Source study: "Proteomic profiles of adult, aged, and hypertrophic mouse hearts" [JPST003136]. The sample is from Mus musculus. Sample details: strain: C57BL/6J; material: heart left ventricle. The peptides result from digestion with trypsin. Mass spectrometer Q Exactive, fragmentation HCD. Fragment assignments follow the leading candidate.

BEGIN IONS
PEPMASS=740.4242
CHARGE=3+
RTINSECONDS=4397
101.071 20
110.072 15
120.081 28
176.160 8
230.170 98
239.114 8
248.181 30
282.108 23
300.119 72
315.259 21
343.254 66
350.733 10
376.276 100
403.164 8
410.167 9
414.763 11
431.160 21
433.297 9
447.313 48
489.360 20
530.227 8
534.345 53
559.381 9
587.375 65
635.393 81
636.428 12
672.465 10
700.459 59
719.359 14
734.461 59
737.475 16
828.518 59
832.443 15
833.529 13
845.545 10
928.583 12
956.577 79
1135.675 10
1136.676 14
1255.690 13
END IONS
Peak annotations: [(376.276, "y1 +K[TMT6plex]"), (447.313, "y2 +A"), (534.345, "y3 +S"), (635.393, "y4 +T"), (734.461, "y5 +V"), (833.529, "y6 +V"), (343.254, "b1 +[TMT6plex]-L"), (587.375, "b3 +PF"), (700.459, "b4 +L"), (828.518, "b5 +Q"), (956.577, "b6 +Q"), (1255.690, "b9 +PSD"), (315.259, "a1"), (559.381, "a3"), (672.465, "a4"), (928.583, "a6"), (282.108, "int(PSD-18)"), (300.119, "int(PSD)"), (431.160, "int(PSDM)"), (530.227, "int(PSDMV)"), (101.071, "imm. Q"), (120.081, "imm. F"), (230.170, "whole tag")]
Possible identities:
1. [TMT6plex]-LPFLQQPSDMVVTSAK[TMT6plex] [confident, 99%]
Molecular formula: C95[13C]8H169N21[15N]2O28S | Calculated mass: 2218.2437 Da | Matched intensity: 82% | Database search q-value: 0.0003 | Protein match: Perilipin-5 (Plin5, Q8BVZ1) | Organism: Mus musculus